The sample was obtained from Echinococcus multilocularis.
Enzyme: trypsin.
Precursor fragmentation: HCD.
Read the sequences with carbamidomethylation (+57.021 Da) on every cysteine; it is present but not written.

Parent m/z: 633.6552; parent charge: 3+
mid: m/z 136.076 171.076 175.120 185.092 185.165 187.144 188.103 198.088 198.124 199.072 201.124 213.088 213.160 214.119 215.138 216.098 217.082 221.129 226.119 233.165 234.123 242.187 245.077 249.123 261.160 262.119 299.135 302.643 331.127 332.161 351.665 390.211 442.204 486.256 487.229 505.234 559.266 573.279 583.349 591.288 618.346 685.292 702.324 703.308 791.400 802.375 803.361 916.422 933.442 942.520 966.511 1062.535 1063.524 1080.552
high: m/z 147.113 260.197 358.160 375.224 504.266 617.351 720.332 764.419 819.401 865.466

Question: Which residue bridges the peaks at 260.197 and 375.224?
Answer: Gap: 115.027 | Match: aspartate (D) | Residue mass: 115.027

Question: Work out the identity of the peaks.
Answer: 147.11 is y1, 188.10 is internal NT-CO, 198.09 is internal NT-H2O, 199.07 is internal SE-H2O, 214.12 is internal VN, 216.10 is internal NT, 217.08 is internal SE, 221.13 is internal TF-CO, 226.12 is b2-NH3, 233.17 is internal FI-CO, 234.12 is internal NF-CO, 242.19 is y2-H2O, 245.08 is internal ED, 249.12 is internal TF, 260.20 is y2, 261.16 is internal FI, 262.12 is internal NF, 331.13 is internal NSE, 351.67 is b6-H2O 2+, 358.16 is internal IED, 375.22 is y3, 390.21 is b3, 486.26 is y4-H2O, 487.23 is b4-NH3, 559.27 is b10-H2O 2+, 573.28 is b5-H2O, 591.29 is b5, 617.35 is y5, 702.32 is b6-H2O, 703.31 is b6-NH3, 720.33 is b6, 764.42 is y6, 791.40 is a7, 802.38 is b7-NH3, 819.40 is b7, 865.47 is y7, 916.42 is b8-NH3, 933.44 is b8, 966.51 is y8, 1063.52 is y9-NH3, 1080.55 is y9

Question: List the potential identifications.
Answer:
#1 KNFNSEVNTTFIEDLK | 0.99

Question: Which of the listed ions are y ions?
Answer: y1, y2, y3, y5, y6, y7, y8 and y9.

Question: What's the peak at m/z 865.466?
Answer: The signal at m/z 865.466 is annotated y7: the last 7 residues (TFIEDLK), charge 1+.